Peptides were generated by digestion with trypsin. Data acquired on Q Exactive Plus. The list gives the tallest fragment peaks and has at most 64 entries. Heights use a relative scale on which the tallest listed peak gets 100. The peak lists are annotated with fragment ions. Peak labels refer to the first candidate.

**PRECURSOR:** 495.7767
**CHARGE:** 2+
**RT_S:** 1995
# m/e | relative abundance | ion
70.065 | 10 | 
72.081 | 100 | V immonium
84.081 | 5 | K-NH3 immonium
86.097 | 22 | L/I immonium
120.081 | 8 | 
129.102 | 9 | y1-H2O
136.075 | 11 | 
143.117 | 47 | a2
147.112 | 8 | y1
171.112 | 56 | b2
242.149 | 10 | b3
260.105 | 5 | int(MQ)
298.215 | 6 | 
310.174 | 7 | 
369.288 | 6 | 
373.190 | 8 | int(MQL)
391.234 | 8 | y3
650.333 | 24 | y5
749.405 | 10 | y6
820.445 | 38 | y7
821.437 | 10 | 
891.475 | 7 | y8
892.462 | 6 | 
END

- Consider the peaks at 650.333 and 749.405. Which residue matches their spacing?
  The residue mass of valine (V) is 99.068, which matches the gap of 99.072.

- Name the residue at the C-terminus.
  K, that is, lysine.

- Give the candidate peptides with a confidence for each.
  VAAVMQLMK
Assignment confidence: 0.99

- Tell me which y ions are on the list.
  y1, y3, y5, y6, y7 and y8.

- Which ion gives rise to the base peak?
  The annotation at m/z 72.081 is V immonium, which stands for the immonium ion of valine.

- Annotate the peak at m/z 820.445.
  The ion observed at m/z 820.445 is y7. It represents the last 7 residues (AVMQLMK), charge 1+.